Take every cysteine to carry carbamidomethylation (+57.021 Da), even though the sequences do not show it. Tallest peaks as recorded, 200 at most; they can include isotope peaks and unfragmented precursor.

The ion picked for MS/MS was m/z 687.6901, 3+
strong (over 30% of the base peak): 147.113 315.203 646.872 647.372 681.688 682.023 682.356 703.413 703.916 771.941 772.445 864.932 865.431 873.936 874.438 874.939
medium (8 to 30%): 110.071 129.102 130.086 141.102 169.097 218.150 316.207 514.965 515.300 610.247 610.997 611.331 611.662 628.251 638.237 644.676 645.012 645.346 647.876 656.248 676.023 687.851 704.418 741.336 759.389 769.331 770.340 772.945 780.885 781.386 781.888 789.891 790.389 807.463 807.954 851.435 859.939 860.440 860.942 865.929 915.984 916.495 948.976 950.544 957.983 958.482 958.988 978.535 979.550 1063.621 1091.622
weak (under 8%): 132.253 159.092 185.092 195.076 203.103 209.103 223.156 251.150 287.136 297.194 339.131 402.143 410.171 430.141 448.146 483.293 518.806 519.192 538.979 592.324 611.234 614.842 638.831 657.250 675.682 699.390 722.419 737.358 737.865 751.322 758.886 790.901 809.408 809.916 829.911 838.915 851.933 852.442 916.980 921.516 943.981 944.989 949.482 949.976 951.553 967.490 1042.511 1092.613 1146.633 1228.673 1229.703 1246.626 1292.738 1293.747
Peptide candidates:
1) ETGCAHLGAQGPK(me3)AASPAPAK (fair)
Assigned peaks: y1 +K = 147.11, y2 +A = 218.15, y3 +P = 315.20, y5 +PA = 483.29, y11(2+) = 518.81, y14 +GAQ = 1292.74, y14(2+) = 646.87, y15(2+) +L = 703.41, y16(2+) +H = 771.94, y17(2+) +A = 807.46, y19(2+) +GC = 915.98, y19(3+) = 611.00, y20(3+) +T = 644.68, b4 = 448.15, b5 +A = 519.19, b6 +H = 656.25, b7 +L = 769.33, b16(2+) = 789.89, b18(2+) +PA = 873.94, b20(2+) +PA = 957.98, y1-18 = 129.10, y1-17 = 130.09, y3-18 = 297.19, b4-18 = 430.14, b6-18 = 638.24, b7-18 = 751.32, b15-18(2+) = 737.36, b16-18(2+) = 780.89, b17-17(2+) = 829.91, b18-18(2+) = 864.93, b18-17(2+) = 865.43, b20-18(2+) = 948.98, a2 = 203.10, a6 = 628.25, a7 = 741.34, prec-18(3+) = 681.69, prec-17(3+) = 682.02, internal PA-28 = 141.10, internal PA = 169.10, internal SP = 185.09, internal AH = 209.10, internal HL-28 = 223.16, internal HL = 251.15, Imm-H = 110.07, y3 13C = 316.21, y19(3+) 13C = 611.33, y19(3+) 13C2 = 611.66, y20(3+) 13C = 645.01, y20(3+) 13C2 = 645.35, y14(2+) 13C = 647.37, y14(2+) 13C2 = 647.88, b6 13C = 657.25, prec-17(3+) 13C = 682.36, y15(2+) 13C = 703.92, y15(2+) 13C2 = 704.42, b15-18(2+) 13C = 737.87, b7 13C = 770.34, y16(2+) 13C = 772.45, y16(2+) 13C2 = 772.95, b16-18(2+) 13C = 781.39, b16-18(2+) 13C2 = 781.89, b16(2+) 13C = 790.39, b18-17(2+) 13C = 865.93, b18(2+) 13C = 874.44, b18(2+) 13C2 = 874.94, b20-18(2+) 13C = 949.48, b20-18(2+) 13C2 = 949.98, b20(2+) 13C = 958.48, b20(2+) 13C2 = 958.99, y14 13C = 1293.75

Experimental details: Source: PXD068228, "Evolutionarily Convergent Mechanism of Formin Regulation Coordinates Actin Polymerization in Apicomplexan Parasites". Biological source: Toxoplasma gondii ME49. Recorded for this sample: strain: ME49; extract: in-gel tryptic digest. Proteolytic enzyme: trypsin. The experiment used Orbitrap Eclipse as its mass spectrometer.